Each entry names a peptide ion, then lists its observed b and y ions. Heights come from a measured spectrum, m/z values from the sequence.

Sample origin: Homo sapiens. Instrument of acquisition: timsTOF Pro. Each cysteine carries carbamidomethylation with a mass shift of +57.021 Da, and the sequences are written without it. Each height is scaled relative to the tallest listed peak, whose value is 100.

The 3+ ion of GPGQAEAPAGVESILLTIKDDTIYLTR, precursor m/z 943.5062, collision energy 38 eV
1109.620 = 100 "y20(2+)"
340.162 = 67 "b4"
611.278 = 62 "b7"
1245.178 = 60 "y23(2+)"
996.500 = 60 "y8"
540.241 = 59 "b6"
1145.139 = 54 "y21(2+)"
411.199 = 53 "b5"
1338.726 = 53 "y11"
552.314 = 47 "y4"
836.390 = 44 "b10"

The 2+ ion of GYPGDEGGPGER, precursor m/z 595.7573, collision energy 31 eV
873.370 = 100 "y9"
701.321 = 63 "y7"
970.422 = 43 "y10"
572.279 = 39 "y6"
515.257 = 31 "y5"
816.348 = 31 "y8"
458.236 = 25 "y4"

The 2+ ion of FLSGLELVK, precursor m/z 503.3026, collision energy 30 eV
745.445 = 100 "y7"
858.529 = 86 "y8"
246.181 = 62 "y2"
658.413 = 55 "y6"
359.265 = 44 "y3"
261.160 = 43 "b2"
488.308 = 36 "y4"
760.424 = 35 "b7"
601.392 = 32 "y5"

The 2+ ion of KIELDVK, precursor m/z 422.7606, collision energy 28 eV
599.340 = 100 "b5"
603.335 = 74 "y5"
361.208 = 54 "y3"
474.292 = 51 "y4"
716.419 = 46 "y6"
371.229 = 35 "b3"
246.181 = 23 "y2"
698.408 = 16 "b6"

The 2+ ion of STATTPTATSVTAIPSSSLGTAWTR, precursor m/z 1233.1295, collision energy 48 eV
691.352 = 100 "y6"
634.331 = 68 "y5"
462.246 = 63 "y3"
832.405 = 56 "b9"
1018.505 = 53 "b11"
731.357 = 50 "b8"
1447.754 = 44 "y14"
978.500 = 40 "y9"
1546.822 = 32 "y15"
1162.585 = 10 "y11"